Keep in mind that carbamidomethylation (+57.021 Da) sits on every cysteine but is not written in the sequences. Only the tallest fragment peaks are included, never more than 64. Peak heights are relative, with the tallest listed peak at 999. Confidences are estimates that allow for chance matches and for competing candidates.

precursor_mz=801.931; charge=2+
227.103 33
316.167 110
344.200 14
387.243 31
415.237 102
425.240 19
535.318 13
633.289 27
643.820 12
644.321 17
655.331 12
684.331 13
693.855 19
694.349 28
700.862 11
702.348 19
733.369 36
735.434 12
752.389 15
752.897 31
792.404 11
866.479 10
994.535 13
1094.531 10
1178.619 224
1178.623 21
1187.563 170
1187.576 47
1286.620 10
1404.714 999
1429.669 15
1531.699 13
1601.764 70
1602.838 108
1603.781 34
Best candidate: VVPEPSGAMSLAGFLK, 0.90
Modifications: none
Chemical formula: C73H119N17O21S
Calculated monoisotopic mass: 1601.8487 Da
Bonds covered: 7 of 15
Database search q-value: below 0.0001
Protein: threonine ammonia-lyase (Amuc_0585, B2UPE5)
Protein's organism: Akkermansia muciniphila
Neutral mass: 1601.847 Da
Peak identities: 1404.71 y14, 227.10 internal-PE, 694.35 y14-NH3++, 1178.62 y12, 425.24 b4, 693.86 y14-H2O++, 752.39 y15++, 535.32 y5, 994.54 y10, 735.43 y7, 866.48 y8

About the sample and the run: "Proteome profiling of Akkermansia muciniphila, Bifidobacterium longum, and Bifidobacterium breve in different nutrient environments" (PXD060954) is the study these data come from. The material is from Akkermansia muciniphila ATCC BAA-835. The proteins underwent trypsin digestion. Which instrument? timsTOF Pro.